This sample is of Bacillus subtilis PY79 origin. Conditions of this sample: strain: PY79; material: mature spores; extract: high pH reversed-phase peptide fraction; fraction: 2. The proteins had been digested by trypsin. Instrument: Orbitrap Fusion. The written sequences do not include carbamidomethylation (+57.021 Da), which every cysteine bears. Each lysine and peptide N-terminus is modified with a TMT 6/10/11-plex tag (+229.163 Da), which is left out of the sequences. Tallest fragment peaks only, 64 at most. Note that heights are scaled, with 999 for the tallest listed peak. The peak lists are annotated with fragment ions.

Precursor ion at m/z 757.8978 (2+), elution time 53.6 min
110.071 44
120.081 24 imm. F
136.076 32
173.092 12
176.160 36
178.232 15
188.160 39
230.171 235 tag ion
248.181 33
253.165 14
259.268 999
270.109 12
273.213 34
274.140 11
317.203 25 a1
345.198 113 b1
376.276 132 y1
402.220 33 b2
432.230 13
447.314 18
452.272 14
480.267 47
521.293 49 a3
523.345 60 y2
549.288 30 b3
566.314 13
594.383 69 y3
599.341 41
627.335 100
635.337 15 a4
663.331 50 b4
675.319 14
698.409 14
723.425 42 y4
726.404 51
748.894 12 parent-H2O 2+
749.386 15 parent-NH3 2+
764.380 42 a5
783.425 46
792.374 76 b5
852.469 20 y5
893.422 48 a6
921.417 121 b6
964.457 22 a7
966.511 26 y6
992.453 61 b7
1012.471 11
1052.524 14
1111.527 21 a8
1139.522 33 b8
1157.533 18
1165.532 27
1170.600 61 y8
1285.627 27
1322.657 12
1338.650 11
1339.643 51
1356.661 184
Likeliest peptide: DGFNEEAFK
Match probability: 99%
PTMs: only the fixed ones
Molecular formula: C63[13C]8H105N13[15N]2O21
Error: -0.5 ppm
Matched intensity: 42%
Backbone bonds with an ion: 8 of 8
Source protein: Putative antitoxin YutD (yutD, O32127)
Species: Bacillus subtilis
Order not fixed by the main ion series: none